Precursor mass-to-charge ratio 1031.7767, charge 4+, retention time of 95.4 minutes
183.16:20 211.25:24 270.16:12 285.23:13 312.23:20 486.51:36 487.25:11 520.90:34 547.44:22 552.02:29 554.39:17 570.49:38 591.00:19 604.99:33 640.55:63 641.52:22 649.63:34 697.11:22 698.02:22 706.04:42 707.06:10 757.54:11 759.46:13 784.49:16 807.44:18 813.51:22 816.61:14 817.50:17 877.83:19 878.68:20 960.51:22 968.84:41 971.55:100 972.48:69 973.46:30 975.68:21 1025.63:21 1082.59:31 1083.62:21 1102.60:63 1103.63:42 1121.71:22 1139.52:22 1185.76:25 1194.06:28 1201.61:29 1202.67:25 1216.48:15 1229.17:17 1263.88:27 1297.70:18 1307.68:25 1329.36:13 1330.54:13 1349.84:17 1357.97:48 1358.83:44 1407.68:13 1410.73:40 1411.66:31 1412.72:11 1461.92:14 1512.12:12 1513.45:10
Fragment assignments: y4 (547.44); y6 +IV (759.46); y8 +PD (971.55); y8^2 (486.51); y9 +M (1102.60); y9^2 (552.02); y10 +V (1201.61); y23^2 (1357.97); b2 +RQ (285.23); b7 (784.49); b9^2 +QQ (520.90); b10 +V (1139.52); b10^2 (570.49); b12 +SA (1297.70); b12^2 (649.63); b13 +L (1410.73); b13^2 (706.04); b20^2 (1121.71); b21^2 +Q (1185.76); b27^2 (1512.12); a5 (554.39); y8 iso1 (972.48); y9 iso1 (1103.63); y10 iso1 (1202.67); b13 iso1 (1411.66)
Ranked matches:
  RQPSISDQQVSALPYSDQIQQPLTNQVMPDIVMLQR, probable
Modifications: none
Elemental formula: C177H291N51O58S2
Theoretical neutral mass: 4123.0830 Da
Precursor error: -1.3 ppm
Protein match: Dual specificity tyrosine-phosphorylation-regulated kinase 1A (Dyrk1a, Q61214)
Location: 44-79

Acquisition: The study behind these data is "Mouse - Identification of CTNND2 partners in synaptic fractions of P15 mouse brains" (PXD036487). The biological material was derived from Mus musculus. The study seeks binding partners of the synaptic protein CTNND2 (delta-catenin) in developing synapses. Synaptic membrane fractions from postnatal day 15 mouse brains were immunoprecipitated with an anti-CTNND2 antibody or control rabbit IgG, and the bound proteins were identified by LC-MS/MS. The peptides result from digestion with trypsin. The instrument was Orbitrap Fusion, and the fragmentation method was HCD. Fragments were measured at unit resolution, so match them within 0.5 m/z.